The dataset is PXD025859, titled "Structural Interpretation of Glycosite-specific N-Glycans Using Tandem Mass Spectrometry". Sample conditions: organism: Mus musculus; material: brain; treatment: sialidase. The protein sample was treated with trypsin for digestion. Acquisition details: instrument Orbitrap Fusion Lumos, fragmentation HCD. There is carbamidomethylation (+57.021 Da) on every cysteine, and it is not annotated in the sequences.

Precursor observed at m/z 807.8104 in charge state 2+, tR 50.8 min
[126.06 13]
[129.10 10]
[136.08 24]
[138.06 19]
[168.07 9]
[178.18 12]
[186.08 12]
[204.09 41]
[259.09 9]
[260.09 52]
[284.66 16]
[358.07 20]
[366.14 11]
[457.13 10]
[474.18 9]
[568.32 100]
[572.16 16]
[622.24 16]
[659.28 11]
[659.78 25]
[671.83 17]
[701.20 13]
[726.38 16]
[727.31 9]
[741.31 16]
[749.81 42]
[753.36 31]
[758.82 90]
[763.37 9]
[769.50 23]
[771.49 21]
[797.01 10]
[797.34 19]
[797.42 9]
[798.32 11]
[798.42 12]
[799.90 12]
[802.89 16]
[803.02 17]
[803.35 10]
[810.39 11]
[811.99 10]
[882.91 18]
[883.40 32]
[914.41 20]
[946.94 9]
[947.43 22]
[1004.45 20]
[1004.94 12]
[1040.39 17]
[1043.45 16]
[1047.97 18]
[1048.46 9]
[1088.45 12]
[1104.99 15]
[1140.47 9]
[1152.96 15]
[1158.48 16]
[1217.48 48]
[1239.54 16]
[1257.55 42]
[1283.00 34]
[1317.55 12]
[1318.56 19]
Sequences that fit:
1) ESDDKPEIEDVGS[Phospho]D (good, 85%)
Modifications: phosphorylation on S13 | Formula: C61H96N15O34P | Calculated monoisotopic mass: 1613.5982 Da | Cleavages seen: 5 of 13 | Neutral mass: 1613.606 Da | Stretches of unproven order: E1-K5, P6-I8, G12-D14
Peak identities:
260.09: y3-H3PO4
358.07: y3
457.13: y4
474.18: y5-H3PO4
572.16: y5
701.20: y6
758.82: p-H3PO4 2+
914.41: b8
1040.39: y9
1043.45: b9
1140.47: b10-H2O
1158.48: b10
1239.54: b11-H2O
1257.55: b11